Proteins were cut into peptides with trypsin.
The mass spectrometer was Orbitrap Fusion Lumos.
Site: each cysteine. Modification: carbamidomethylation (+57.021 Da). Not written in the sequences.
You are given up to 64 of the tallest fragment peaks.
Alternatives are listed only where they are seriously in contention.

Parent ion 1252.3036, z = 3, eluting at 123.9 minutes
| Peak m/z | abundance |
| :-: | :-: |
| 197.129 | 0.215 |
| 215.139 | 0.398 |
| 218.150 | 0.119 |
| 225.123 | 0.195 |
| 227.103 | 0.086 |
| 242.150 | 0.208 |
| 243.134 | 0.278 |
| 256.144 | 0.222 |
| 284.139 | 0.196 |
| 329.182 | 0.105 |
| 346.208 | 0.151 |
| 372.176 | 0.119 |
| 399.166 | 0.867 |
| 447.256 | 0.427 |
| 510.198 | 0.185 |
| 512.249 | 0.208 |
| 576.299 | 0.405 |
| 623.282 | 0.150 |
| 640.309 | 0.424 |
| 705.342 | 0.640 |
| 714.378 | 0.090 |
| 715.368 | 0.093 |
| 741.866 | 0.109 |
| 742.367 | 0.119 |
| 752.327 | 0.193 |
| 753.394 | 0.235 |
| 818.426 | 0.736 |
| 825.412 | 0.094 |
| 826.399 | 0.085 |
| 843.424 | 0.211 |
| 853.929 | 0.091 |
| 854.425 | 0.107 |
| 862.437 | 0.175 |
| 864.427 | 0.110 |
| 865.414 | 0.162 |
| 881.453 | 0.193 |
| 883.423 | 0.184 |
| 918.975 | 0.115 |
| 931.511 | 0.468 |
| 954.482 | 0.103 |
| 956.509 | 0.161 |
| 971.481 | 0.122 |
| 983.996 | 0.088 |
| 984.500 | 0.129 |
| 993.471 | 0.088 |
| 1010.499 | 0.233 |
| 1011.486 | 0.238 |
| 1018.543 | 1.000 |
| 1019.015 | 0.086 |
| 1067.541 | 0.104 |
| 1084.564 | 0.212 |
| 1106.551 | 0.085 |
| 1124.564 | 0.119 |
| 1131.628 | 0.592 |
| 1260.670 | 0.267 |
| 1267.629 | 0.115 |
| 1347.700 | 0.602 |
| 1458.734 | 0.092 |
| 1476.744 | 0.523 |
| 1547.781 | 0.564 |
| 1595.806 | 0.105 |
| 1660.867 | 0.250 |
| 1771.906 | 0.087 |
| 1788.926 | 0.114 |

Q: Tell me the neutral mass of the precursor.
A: With 1.00728 as the proton mass, (m/z − 1.00728) × 3 = 3753.889 Da.

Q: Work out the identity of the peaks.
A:
- y2 +AK, 218.15
- y3 +Q, 346.21
- y4 +T, 447.26
- y5 +E, 576.30
- y6 +E, 705.34
- y7 +L, 818.43
- y8 +L, 931.51
- y9 +S, 1018.54
- y10 +L, 1131.63
- y11 +E, 1260.67
- y12 +S, 1347.70
- y13 +E, 1476.74
- y14 +A, 1547.78
- y15 +L, 1660.87
- y16 +Q, 1788.93
- b2 +EL, 243.13
- b3 +E, 372.18
- b7, 883.42
- b8 +Q, 1011.49
- b9 +L, 1124.56
- b16++, 984.00
- y3-NH3, 329.18
- y13-H2O, 1458.73
- y16-NH3, 1771.91
- b2-H2O, 225.12
- b6-H2O, 752.33
- b7-H2O, 865.41
- b8-H2O, 993.47
- b9-H2O, 1106.55
- a2, 215.14
- int. EP, 227.10
- int. LQ, 242.15
- int. PW-CO, 256.14
- int. PW, 284.14
- int. PWD, 399.17
- int. PWDL, 512.25
- int. PWDLQ, 640.31
- int. PWDLQL, 753.39
- b16++ isotope, 984.50

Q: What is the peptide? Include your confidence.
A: ELEPWDLQLQEKESQIQLAESELSLLEETQAK
Conf.: near certain
Lower-ranked matches: none close

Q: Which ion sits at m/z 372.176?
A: m/z 372.176 represents b3, namely the first 3 residues (ELE), charge 1+.

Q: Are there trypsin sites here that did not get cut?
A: 1, after K12.

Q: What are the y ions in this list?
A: y2, y3, y4, y5, y6, y7, y8, y9, y10, y11, y12, y13, y14, y15 and y16.

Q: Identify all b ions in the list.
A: b2, b3, b7, b8, b9 and b16.